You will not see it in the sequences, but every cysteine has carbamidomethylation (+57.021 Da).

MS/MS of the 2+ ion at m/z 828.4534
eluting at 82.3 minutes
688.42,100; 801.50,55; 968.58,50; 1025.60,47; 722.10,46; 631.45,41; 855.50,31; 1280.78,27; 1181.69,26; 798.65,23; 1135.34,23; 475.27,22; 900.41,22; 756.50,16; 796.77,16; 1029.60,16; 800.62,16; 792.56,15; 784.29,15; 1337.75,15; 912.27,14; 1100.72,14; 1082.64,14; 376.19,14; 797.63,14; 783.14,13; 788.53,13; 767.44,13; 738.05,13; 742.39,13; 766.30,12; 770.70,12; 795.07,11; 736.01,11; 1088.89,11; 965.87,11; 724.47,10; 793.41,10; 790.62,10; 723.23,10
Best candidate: LAEELAEVLGGVVGGSR
Confidence: confident, 99%
Modified residues: none | Chemical formula: C71H122N20O25 | Precursor error: +2.0 ppm | Intensity explained: 56% | Backbone bonds with an ion: 10 of 16 | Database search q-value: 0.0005 | Observed mass: 1654.892 Da | Residues the ladder does not order: L1-L5, G15-R17
Ion assignments:
ion	m/z
y8	688.42
y9	801.50
b9	968.58
b10	1025.60
y7	631.45
b8	855.50
b13	1280.78
b12	1181.69
y5	475.27
b7	756.50
y11	1029.60
b14	1337.75
y12	1100.72
b11	1082.64
y4	376.19

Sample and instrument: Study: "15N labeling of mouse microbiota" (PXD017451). The enzyme used for digestion was trypsin. Run on LTQ Orbitrap Elite, fragmented with CID. Fragment masses are of low resolution, good to about 0.5 m/z.